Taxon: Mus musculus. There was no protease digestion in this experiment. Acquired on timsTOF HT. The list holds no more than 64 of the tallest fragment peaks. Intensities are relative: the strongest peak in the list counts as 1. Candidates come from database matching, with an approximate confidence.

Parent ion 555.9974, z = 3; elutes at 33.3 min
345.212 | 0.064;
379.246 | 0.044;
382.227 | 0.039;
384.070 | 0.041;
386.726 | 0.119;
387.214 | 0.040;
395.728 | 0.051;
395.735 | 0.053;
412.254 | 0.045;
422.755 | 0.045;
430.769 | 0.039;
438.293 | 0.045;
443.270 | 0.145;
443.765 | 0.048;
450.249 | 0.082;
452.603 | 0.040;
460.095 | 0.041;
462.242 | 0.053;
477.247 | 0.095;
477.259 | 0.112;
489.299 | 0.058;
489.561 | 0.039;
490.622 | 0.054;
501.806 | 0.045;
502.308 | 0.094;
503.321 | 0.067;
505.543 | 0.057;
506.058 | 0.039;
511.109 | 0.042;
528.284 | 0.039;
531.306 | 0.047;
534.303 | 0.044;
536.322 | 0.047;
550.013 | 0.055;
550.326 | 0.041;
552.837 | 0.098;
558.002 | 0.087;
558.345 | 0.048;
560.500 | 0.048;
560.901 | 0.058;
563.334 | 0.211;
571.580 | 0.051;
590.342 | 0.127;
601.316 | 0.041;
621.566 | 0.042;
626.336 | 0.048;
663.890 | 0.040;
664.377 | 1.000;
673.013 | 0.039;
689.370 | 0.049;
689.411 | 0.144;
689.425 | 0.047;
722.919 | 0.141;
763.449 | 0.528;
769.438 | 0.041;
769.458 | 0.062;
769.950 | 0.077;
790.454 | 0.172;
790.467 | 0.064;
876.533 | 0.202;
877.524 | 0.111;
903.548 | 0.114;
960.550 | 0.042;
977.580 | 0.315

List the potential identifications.
KPGGHLVTLVTLRFQ (99%)

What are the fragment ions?
450.249 -> y3; 563.334 -> y4; 664.377 -> y5; 763.449 -> y6; 382.227 -> y6^2; 876.533 -> y7; 977.580 -> y8; 489.299 -> y8^2; 663.890 -> y11^2; 769.438 -> y14^2; 477.259 -> b5; 590.342 -> b6; 689.411 -> b7; 345.212 -> b7^2; 790.454 -> b8; 395.735 -> b8^2; 903.548 -> b9; 501.806 -> b10^2; 960.550 -> y8-NH3; 386.726 -> b8-H2O^2; 387.214 -> b8-NH3^2; 443.270 -> b9-H2O^2; 443.765 -> b9-NH3^2; 550.326 -> precursor-NH3^3

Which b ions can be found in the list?
b5, b6, b7, b8, b9 and b10.

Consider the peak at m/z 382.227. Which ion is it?
m/z 382.227 is identified as y6^2, representing the last 6 residues (VTLRFQ), charge 2+.

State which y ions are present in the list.
y3, y4, y5, y6, y7, y8, y11 and y14.

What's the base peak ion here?
m/z 664.377 = y5; the last 5 residues (TLRFQ), charge 1+.